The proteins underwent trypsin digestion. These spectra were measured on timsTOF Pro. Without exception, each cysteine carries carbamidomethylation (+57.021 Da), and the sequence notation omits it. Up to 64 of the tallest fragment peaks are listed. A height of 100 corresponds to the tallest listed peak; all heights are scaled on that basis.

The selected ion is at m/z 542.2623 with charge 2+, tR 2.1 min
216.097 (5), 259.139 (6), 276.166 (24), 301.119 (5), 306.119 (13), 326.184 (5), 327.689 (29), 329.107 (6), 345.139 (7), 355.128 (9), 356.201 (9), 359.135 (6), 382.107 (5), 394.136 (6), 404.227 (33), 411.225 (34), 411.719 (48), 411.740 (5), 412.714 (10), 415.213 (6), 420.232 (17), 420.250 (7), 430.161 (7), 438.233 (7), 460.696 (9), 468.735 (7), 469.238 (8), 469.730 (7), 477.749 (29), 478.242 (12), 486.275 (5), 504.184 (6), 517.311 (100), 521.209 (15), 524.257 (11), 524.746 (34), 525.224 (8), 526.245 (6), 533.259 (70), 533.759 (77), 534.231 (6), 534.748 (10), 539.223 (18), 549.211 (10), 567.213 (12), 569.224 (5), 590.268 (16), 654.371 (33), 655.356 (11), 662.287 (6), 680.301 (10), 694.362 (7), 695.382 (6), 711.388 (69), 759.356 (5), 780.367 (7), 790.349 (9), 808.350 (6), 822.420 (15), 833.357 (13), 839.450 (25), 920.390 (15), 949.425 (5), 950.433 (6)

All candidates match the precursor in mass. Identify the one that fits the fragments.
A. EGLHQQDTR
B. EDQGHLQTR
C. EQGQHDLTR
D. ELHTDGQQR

It's B: EDQGHLQTR. In terms of matched b and y ions, the counts are 3 for A, 14 for B, 3 for C and 1 for D.

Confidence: 99%
Peak identities:
mz,ion
517.311,y4
533.759,p-NH3^2
533.259,p-H2O^2
711.388,y6
411.719,y7-NH3^2
411.225,y7-H2O^2
404.227,y3
654.371,y5
477.749,y8^2
327.689,y5^2
839.450,y7
276.166,y2
539.223,a5
420.232,y7^2
822.420,y7-NH3
567.213,b5
680.301,b6
549.211,b5-H2O
355.128,b3-H2O
790.349,b7-H2O
356.201,y6^2
469.238,y8-H2O^2 M+1
468.735,y8-H2O^2
430.161,b4
345.139,a3
694.362,y6-NH3
780.367,a7
662.287,b6-H2O
259.139,y2-NH3
808.350,b7